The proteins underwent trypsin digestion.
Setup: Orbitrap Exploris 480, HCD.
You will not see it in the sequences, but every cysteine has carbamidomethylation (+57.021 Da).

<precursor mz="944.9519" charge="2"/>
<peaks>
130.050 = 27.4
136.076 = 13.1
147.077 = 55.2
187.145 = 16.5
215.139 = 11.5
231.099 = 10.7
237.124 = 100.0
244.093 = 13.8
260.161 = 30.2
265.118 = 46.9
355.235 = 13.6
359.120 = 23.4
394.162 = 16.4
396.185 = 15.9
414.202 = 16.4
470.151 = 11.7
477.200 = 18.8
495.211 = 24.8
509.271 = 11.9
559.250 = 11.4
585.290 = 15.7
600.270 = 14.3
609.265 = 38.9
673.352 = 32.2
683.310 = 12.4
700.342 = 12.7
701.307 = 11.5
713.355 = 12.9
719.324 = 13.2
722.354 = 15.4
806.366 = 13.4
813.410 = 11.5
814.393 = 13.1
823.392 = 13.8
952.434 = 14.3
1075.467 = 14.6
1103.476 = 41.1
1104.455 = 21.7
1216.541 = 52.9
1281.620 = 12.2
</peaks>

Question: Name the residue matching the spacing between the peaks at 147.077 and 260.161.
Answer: Spacing 113.084 -> leucine or isoleucine (L/I), residue mass 113.084.

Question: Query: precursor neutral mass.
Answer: Using (m/z − 1.00728) × 2, the mass is 1887.889 Da.

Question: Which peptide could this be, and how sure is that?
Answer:
* TYETIDENHIPTNTIQ - confident

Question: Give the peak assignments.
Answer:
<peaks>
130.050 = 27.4 y1-17
136.076 = 13.1 immonium Y
147.077 = 55.2 y1
187.145 = 16.5 internal TI-28
215.139 = 11.5 internal TI
231.099 = 10.7 internal ET
237.124 = 100.0 a2
244.093 = 13.8 internal EN
260.161 = 30.2 y2
265.118 = 46.9 b2
355.235 = 13.6 unassigned
359.120 = 23.4 internal DEN
394.162 = 16.4 b3
396.185 = 15.9 unassigned
414.202 = 16.4 internal PTNT
470.151 = 11.7 unassigned
477.200 = 18.8 b4-18
495.211 = 24.8 b4
509.271 = 11.9 unassigned
559.250 = 11.4 unassigned
585.290 = 15.7 unassigned
600.270 = 14.3 b10-17^2+
609.265 = 38.9 unassigned
673.352 = 32.2 y6
683.310 = 12.4 unassigned
700.342 = 12.7 unassigned
701.307 = 11.5 unassigned
713.355 = 12.9 unassigned
719.324 = 13.2 unassigned
722.354 = 15.4 unassigned
806.366 = 13.4 b14-18^2+
813.410 = 11.5 unassigned
814.393 = 13.1 unassigned
823.392 = 13.8 unassigned
952.434 = 14.3 unassigned
1075.467 = 14.6 a9
1103.476 = 41.1 b9
1104.455 = 21.7 unassigned
1216.541 = 52.9 b10
1281.620 = 12.2 y11
</peaks>

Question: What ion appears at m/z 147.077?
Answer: m/z 147.077 is y1: the last residue (Q), charge 1+.